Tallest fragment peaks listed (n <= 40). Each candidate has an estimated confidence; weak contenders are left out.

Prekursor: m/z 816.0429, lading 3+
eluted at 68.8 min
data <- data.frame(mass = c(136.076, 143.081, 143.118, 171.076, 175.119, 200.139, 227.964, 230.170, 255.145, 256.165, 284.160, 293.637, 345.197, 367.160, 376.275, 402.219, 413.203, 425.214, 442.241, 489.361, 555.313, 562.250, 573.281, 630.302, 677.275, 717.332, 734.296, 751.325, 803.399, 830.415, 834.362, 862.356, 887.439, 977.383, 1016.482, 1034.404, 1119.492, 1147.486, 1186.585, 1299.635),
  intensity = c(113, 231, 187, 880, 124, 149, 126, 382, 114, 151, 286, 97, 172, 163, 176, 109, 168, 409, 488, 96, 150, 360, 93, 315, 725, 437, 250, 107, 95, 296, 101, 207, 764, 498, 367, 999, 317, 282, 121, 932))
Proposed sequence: (+229.16)-DGC(+57.02)DGQDGIP(+15.99)GLEGLSGMP(+15.99)GPR
ID confidence: medium, 75%
Neutral mass: 2445.107 Da
Fragment assignments:
175.119  y1 +R
442.241  y4 +P(+15.99)GP
573.281  y5 +M
630.302  y6 +G
717.332  y7 +S
830.415  y8 +L
887.439  y9 +G
1016.482  y10 +E
1186.585  y12 +GL
1299.635  y13 +P(+15.99)
345.197  b1 +(+229.16)-D
402.219  b2 +G
562.250  b3 +C(+57.02)
677.275  b4 +D
734.296  b5 +G
862.356  b6 +Q
977.383  b7 +D
1034.404  b8 +G
1147.486  b9 +I
255.145  y2-NH3
425.214  y4-NH3
834.362  a6
1119.492  a9
143.081  internal P(+15.99)G-CO
171.076  internal P(+15.99)G
284.160  internal GIP(+15.99)
413.203  internal P(+15.99)GLE
230.170  whole tag

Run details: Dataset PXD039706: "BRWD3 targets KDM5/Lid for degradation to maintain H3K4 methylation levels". Sample from Drosophila melanogaster. Sample details: material: embryos; time: 18-24 h after egg laying; extract: anti-HA immunoprecipitation; mixed conditions: BRWD3-HA IP and Oregon-R control IP, 3 replicates each. The digesting enzyme was trypsin. The fragmentation method was HCD, and the measurements were made on Orbitrap Fusion.